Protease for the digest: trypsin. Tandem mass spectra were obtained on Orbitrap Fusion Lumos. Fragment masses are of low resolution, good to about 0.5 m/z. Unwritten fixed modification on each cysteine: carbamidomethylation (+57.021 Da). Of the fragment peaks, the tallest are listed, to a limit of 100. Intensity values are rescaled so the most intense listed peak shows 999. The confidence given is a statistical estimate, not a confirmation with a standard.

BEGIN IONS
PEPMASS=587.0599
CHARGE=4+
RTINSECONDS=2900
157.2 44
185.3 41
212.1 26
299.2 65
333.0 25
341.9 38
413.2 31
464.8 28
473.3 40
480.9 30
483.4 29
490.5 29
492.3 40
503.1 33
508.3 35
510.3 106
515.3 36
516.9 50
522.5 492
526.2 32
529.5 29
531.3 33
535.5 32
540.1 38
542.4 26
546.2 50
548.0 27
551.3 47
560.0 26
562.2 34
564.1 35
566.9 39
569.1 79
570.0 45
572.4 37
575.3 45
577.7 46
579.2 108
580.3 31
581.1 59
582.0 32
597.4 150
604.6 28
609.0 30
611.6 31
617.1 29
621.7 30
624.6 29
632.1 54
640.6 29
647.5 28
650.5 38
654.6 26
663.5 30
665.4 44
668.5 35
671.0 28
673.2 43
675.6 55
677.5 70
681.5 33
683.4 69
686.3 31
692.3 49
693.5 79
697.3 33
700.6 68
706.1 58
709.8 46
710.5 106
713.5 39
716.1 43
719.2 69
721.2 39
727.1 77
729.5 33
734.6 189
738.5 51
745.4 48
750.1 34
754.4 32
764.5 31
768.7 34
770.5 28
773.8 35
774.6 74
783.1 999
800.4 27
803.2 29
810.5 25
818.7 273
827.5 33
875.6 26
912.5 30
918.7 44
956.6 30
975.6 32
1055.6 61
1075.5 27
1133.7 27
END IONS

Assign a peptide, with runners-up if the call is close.
ALNPNSIAPGYNGPLKEVPHEK
Match confidence: 99%
Close rivals: -

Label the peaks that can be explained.
a2 (157.2); b2 (185.3); b3 (299.2); y3 (413.2); y4 or b5 (510.3); y14+++ (522.5); b6-H2O (579.2); b6-H2O 13C (580.3); b6 (597.4); b7 (710.5); y13++ (734.6); y6 (738.5); y14++ (783.1); y15++ (818.7); y18++ (975.6); y10 (1133.7)

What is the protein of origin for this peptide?
Myozenin-3 (MYOZ3, A0A6J0UYA4), residues 147 to 168.

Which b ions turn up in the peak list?
b2, b3, b6 and b7.

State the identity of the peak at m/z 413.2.
The signal at m/z 413.2 corresponds to y3, namely the last 3 residues (HEK), charge 1+.